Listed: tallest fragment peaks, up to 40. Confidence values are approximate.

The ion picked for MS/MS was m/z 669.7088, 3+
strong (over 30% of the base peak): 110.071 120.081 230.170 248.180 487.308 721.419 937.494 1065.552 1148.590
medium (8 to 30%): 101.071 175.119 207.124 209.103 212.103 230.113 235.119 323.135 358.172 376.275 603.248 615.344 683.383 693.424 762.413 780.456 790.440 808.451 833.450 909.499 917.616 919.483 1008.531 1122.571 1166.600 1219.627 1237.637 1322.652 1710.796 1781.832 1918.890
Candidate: [+229.1629]-AQWFAIQHISLNPPR
Match probability: 0.90
Elemental formula: C91[13C]4H144N25[15N]O22; Cleavages seen: 5 of 14; Source protein: Eosinophil cationic protein (RNASE3, P12724); Residues: 35-49; Protein's organism: Homo sapiens; Measured neutral mass: 2006.105 Da
Fragment annotation: y1 at 175.119, y6 at 683.383, b3 at 615.344, b4 at 762.413, b5 at 833.450, imm(Q) at 101.071, imm(H) at 110.071, imm(F) at 120.081, tag ion at 230.170

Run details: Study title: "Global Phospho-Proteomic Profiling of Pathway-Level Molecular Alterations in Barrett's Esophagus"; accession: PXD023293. The sample is from Homo sapiens. Sample conditions: material: esophageal biopsy; multiplexed: Barrett's esophagus, paired adjacent normal and non-Barrett's control biopsies. The peptides come from proteins digested with trypsin. Tandem mass spectra were obtained on Q Exactive HF-X. Charge deconvolution was applied to those fragments whose charge was readable.